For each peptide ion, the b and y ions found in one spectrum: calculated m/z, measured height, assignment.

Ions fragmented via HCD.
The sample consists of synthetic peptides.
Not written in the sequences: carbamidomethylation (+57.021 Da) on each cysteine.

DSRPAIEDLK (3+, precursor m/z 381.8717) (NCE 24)
-----
147.1128:28 y1,
260.1969:55 y2,
264.1323:8 b5 2+,
309.1789:5 y5 2+,
359.1674:26 b3,
375.2238:18 y3,
471.2744:12 y8 2+,
504.2664:67 y4,
514.7904:25 y9 2+,
527.2573:100 b5,
617.3505:19 y5,
640.3413:18 b6,
688.3876:9 y6,
769.3839:5 b7
-----

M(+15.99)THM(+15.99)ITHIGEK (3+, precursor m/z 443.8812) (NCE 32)
-----
147.1128:73 y1,
249.0903:15 b2,
276.1554:12 y2,
292.1635:32 y5 2+,
333.1768:97 y3,
342.6874:9 y6 2+,
374.1618:9 b6 2+,
386.1493:14 b3,
399.2294:5 y7 2+,
442.6913:24 b7 2+,
446.2609:100 y4,
472.7471:19 y8 2+,
499.2333:12 b8 2+,
527.7441:12 b9 2+,
533.1847:11 b4,
541.2766:67 y9 2+,
583.3198:43 y5,
591.8004:11 y10 2+,
592.2654:13 b10 2+,
646.2687:12 b5,
684.3675:36 y6,
747.3164:15 b6,
797.4516:21 y7,
884.3753:5 b7,
944.4870:15 y8
-----

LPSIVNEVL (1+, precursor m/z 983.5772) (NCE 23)
-----
510.3286:38 b5,
573.3243:12 y5,
624.3715:26 b6,
753.4141:83 b7,
852.4825:100 b8,
870.4931:14 y8
-----

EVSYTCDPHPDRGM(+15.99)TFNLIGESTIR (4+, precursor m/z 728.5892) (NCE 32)
-----
175.1190:13 y1,
229.1183:21 b2,
288.2030:3 y2,
316.1503:4 b3,
388.2191:2 y7 2+,
389.2507:3 y3,
476.2827:19 y4,
605.3253:10 y5,
653.9950:10 y17 3+,
662.3468:100 y6,
686.3459:27 y18 3+,
775.4308:39 y7,
778.0318:8 y20 3+,
811.7144:35 y21 3+,
863.4330:4 y15 2+,
866.0688:4 y22 3+,
888.5149:8 y8,
895.0795:15 y23 3+,
911.9595:82 y16 2+,
955.3958:7 b16 2+,
1002.5579:13 y9,
1029.0153:47 y18 2+,
1086.5288:5 y19 2+,
1217.0679:4 y21 2+
-----

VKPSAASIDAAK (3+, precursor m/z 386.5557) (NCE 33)
-----
147.1128:40 y1,
202.6106:1 y4 2+,
218.1499:43 y2,
228.1707:6 b2,
242.1499:2 b5 2+,
259.1526:3 y5 2+,
277.6685:1 b6 2+,
289.1870:46 y3,
302.6687:1 y6 2+,
325.2234:1 b3,
404.2140:100 y4,
435.2400:1 b9 2+,
465.7482:2 y10 2+,
517.2980:30 y5,
529.7957:2 y11 2+,
554.3297:4 b6,
604.3301:48 y6,
641.3617:5 b7,
675.3672:9 y7,
746.4043:3 y8,
833.4363:6 y9,
869.4727:1 b9,
930.4891:2 y10
-----